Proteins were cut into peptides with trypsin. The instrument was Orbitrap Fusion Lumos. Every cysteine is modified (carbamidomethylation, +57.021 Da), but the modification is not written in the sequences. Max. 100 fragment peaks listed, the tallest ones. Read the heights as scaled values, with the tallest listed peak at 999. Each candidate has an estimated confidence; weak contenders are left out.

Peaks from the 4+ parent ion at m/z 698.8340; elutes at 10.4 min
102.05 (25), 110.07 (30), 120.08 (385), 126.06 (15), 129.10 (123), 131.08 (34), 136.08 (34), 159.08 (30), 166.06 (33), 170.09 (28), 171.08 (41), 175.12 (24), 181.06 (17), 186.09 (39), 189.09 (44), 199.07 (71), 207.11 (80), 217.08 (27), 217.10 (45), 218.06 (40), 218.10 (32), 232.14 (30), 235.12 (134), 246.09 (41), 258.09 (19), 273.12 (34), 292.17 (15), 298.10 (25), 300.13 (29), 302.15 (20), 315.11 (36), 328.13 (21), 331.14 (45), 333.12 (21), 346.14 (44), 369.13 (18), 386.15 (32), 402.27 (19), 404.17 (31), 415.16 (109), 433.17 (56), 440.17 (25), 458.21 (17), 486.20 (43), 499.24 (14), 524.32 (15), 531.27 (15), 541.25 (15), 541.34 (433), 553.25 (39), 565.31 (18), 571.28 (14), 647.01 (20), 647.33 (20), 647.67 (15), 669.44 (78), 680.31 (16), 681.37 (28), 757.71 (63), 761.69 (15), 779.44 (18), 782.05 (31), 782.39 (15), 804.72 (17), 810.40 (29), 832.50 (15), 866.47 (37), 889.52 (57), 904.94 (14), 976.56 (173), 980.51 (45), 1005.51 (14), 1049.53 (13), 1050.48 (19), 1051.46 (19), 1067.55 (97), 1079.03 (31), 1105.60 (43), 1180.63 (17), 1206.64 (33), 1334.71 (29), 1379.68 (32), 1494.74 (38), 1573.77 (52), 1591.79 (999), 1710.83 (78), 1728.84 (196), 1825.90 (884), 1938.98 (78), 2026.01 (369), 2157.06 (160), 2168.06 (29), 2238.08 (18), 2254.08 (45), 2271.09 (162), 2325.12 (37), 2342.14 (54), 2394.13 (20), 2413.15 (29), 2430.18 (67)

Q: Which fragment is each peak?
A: 102.05 (a(1)); 110.07 (imm(H)); 120.08 (imm(F)); 131.08 (int. SA-CO); 136.08 (imm(Y)); 159.08 (int. SA); 175.12 (y(1)); 186.09 (int. AN); 189.09 (a(2)); 199.07 (b(2)-H2O); 217.08 (b(2)); 218.10 (int. NM-CO); 232.14 (y(2)); 235.12 (int. PH); 246.09 (int. NM); 258.09 (int. PC); 273.12 (int. SAN); 292.17 (int. YK); 315.11 (int. NMS-H2O); 333.12 (int. NMS); 346.14 (b(3)-H2O); 386.15 (int. PCQ); 433.17 (b(4)-H2O); 524.32 (y(5)-NH3); 531.27 (y(14)^3+); 541.34 (y(5)); 647.01 (y(17)^3+); 669.44 (y(6)); 757.71 (y(20)^3+); 810.40 (y(22)^3+); 832.50 (y(7)); 889.52 (y(8)); 904.94 (y(16)-NH3^2+); 976.56 (y(9)); 1079.03 (y(19)^2+); 1105.60 (y(10)); 1206.64 (y(11)); 1334.71 (y(12)); 1494.74 (y(13)); 1573.77 (y(14)-H2O); 1591.79 (y(14)); 1710.83 (y(15)-H2O); 1728.84 (y(15)); 1825.90 (y(16)); 1938.98 (y(17)); 2026.01 (y(18)); 2157.06 (y(19)); 2254.08 (y(20)-NH3); 2271.09 (y(20)); 2325.12 (y(21)-NH3); 2342.14 (y(21))

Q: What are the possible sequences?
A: ESFSANMSLPHPCQTESGYKPLVGR
Estimated confidence: very high
Competing matches: none in contention

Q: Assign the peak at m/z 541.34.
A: m/z 541.34 corresponds to y(5), i.e. the last 5 residues (PLVGR), charge 1+.

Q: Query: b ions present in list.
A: b2.

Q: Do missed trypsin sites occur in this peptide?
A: Zero.

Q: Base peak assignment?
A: The identity of the m/z 1591.79 peak is y(14): the last 14 residues (PCQTESGYKPLVGR), charge 1+.